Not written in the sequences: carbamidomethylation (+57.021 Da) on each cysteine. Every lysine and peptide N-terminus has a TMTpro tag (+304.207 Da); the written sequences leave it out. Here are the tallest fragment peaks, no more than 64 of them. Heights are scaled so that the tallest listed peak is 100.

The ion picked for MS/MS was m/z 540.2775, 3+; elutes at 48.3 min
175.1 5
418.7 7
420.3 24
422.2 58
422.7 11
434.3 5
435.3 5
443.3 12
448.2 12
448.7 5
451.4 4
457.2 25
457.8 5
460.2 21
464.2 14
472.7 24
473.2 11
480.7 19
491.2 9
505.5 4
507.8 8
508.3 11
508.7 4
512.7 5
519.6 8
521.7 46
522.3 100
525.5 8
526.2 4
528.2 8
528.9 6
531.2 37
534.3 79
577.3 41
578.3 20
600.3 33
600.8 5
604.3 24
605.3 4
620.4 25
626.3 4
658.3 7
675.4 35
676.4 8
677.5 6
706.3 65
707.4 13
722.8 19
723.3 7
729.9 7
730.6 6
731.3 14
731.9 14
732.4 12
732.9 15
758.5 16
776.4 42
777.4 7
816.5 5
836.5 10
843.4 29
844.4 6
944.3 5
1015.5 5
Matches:
1. DALATHELCER, probability 99%
Modifications: only the fixed ones | Calculated mass: 1617.8105 Da | Precursor mass error: +0.1 ppm | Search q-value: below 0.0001 | Source protein: Oxidoreductase, Gfo/Idh/MocA family (KY5_1070c, A0A291Q3J5) | Residues: 281-291 | Precursor neutral mass: 1617.811 Da
Annotation:
y1	175.1
b1	420.3
y6(2+)	422.2
b6-H2O(2+)	448.2
b6(2+)	457.2
y3	464.2
y7(2+)	472.7
b2	491.2
y8(2+)	508.3
b7-H2O(2+)	512.7
b7(2+)	521.7
parent-H2O(3+)	534.3
y4	577.3
y10(2+)	600.3
b3	604.3
b3 13C	605.3
b9(2+)	658.3
b4	675.4
b4 13C	676.4
y5	706.3
y5 13C	707.4
b10(2+)	722.8
b5-H2O	758.5
b5	776.4
b5 13C	777.4
y6	843.4
y6 13C	844.4
y7	944.3
y8	1015.5

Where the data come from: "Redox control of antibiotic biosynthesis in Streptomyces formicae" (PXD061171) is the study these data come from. The sample is from Streptomyces formicae. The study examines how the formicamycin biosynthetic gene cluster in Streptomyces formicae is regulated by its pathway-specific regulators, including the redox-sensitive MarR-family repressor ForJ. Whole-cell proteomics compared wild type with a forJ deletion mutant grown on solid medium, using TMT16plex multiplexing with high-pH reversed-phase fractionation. The sample: material: whole-cell biomass; medium: SFM agar; time: 5 days growth. Proteins were proteolysed with trypsin. Instrument = Orbitrap Eclipse; fragmentation = CID. Fragment m/z values are accurate only to about 0.5.